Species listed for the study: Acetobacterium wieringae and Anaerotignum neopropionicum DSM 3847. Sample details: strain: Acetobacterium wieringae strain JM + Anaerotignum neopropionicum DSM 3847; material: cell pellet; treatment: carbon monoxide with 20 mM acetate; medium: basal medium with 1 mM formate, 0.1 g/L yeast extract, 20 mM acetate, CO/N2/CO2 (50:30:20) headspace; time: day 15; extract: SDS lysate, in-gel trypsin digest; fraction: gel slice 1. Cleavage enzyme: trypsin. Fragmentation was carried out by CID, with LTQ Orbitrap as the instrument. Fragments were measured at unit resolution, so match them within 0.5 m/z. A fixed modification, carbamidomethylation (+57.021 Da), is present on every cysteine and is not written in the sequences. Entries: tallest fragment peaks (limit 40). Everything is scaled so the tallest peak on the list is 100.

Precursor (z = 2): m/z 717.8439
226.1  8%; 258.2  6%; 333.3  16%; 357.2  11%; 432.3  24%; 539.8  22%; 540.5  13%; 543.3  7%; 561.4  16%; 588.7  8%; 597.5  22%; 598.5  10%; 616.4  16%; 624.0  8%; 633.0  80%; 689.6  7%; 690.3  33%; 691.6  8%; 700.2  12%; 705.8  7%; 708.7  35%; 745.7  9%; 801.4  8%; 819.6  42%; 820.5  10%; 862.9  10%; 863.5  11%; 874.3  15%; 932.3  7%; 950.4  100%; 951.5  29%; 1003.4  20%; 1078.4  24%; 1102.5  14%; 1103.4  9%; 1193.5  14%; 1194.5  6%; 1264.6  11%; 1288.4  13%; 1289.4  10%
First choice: GIADKMEEEVGEK (0.99)
PTMs: none | Error: +1.7 ppm | Intensity explained: 87% | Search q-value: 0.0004 | Protein match: Glutamine synthetase (glnA_1, A0A136WDX0) | Organism: Anaerotignum neopropionicum
Annotation: 258.2: y2-H2O+; 333.3: y3+; 357.2: b4+; 432.3: y4+; 539.8: y9++; 543.3: y5-H2O+; 561.4: y5+; 597.5: y10++; 616.4: b6+; 624.0: y11-H2O++; 633.0: y11++; 689.6: y12++; 690.3: y6+; 708.7: precursor-H2O++; 801.4: y7-H2O+; 819.6: y7+; 820.5: y7+ isotope; 874.3: b8+; 932.3: y8-H2O+; 950.4: y8+; 951.5: y8+ isotope; 1003.4: b9+; 1078.4: y9+; 1102.5: b10+; 1103.4: b10+ isotope; 1193.5: y10+; 1194.5: y10+ isotope; 1264.6: y11+; 1288.4: b12+; 1289.4: b12+ isotope